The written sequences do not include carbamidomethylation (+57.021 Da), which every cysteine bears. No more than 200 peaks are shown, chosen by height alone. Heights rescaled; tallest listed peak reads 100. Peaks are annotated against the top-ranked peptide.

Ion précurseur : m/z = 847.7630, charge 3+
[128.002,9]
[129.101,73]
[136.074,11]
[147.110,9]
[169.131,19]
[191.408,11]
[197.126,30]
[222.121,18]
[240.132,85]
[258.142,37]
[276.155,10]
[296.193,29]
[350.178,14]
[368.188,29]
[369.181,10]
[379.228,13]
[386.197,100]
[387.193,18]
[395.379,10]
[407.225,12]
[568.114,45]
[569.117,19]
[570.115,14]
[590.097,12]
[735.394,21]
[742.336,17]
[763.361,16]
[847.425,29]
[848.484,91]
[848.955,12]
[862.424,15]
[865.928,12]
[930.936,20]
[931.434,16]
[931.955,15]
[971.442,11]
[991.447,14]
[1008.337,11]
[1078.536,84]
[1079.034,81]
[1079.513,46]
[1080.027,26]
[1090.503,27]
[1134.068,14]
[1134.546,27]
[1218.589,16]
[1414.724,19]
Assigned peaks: {"147.110": "y1", "276.155": "y2", "862.424": "y8", "991.447": "y9", "1090.503": "y10", "1218.589": "y11", "1414.724": "y13", "930.936": "y17 2+", "1078.536": "y20 2+", "258.142": "b2", "386.197": "b3", "129.101": "y1-H2O", "387.193": "y3-H2O", "1134.068": "y21-NH3 2+", "240.132": "b2-H2O", "368.188": "b3-H2O", "369.181": "b3-NH3", "169.131": "int PV-CO", "197.126": "int PV", "296.193": "int PVV", "931.434": "y17 2+ iso1", "1079.034": "y20 2+ iso1"}
Interpretation: EKQPVVMADEPVKVEVSAAEEEK
Confidence: probable, 90%
Formula: C109H181N27O40S | Theoretical neutral mass: 2540.2680 Da | Precursor mass error: -0.3 ppm | Backbone bonds with an ion: 10 of 22 | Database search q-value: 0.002 | Stretches of unproven order: E1-K2, P4-V6, M7-E10, P11-V12, V16-E21

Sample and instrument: Sample conditions: organism: Nicotiana benthamiana. Enzymatic digestion was performed using trypsin. Setup: Orbitrap Exploris 480, HCD.